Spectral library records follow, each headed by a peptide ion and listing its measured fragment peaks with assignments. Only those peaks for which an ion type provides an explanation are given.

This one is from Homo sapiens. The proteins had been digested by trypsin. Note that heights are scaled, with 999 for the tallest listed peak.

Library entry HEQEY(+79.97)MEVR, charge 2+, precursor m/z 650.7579
#1 239.111:535 [a2]
#2 267.104:437 [b2]
#3 377.152:582 [b3-H2O]
#4 524.206:814 [b4]
#5 601.757:367 [precursor-H3PO4²⁺]
#6 641.755:740 [precursor-H2O²⁺]
#7 767.225:494 [b5]
#8 777.299:394 [y5]
#9 889.326:400 [y6-NH3]
#10 1017.385:387 [y7-NH3]
#11 1027.313:999 [b7]
#12 1034.411:357 [y7]
#13 1126.396:360 [b8]
#14 1163.444:259 [y8]
Probability: 0.99

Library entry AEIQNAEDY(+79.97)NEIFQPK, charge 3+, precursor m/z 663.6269
#1 296.157:102 [b3-H2O]
#2 314.169:120 [b3]
#3 485.235:111 [int(EIQN)]
#4 519.293:219 [y4]
#5 538.264:96 [b5-H2O]
#6 610.284:123 [b6-NH3]
#7 627.305:255 [b6]
#8 632.375:999 [y5]
#9 756.352:154 [b7]
#10 761.421:119 [y6]
#11 871.386:107 [b8]
#12 875.462:121 [y7]
#13 1362.550:111 [y10]
Probability: 0.99

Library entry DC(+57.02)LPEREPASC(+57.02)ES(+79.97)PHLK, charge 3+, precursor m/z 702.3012
#1 276.061:216 [b2]
#2 389.152:80 [b3]
#3 470.216:50 [y8-H3PO4²⁺]
#4 494.306:121 [y4]
#5 519.211:86 [y8²⁺]
#6 545.201:38 [int(PASC(+57.02)E)]
#7 594.251:81 [y10-H2O²⁺]
#8 603.261:85 [y10²⁺]
#9 610.612:59 [y15³⁺]
#10 661.305:55 [y5]
#11 669.645:40 [precursor-H3PO4³⁺]
#12 680.336:82 [int(PEREPA)]
#13 696.629:38 [precursor-NH3³⁺]
#14 790.351:110 [y6]
#15 809.889:249 [y14-H3PO4²⁺]
#16 849.881:54 [y14-H2O²⁺]
#17 858.873:999 [y14²⁺]
#18 866.432:115 [y15-H3PO4²⁺]
#19 900.395:72 [b7]
#20 915.417:176 [y15²⁺]
#21 950.376:36 [y7]
#22 1037.407:52 [y8]
Probability: 0.99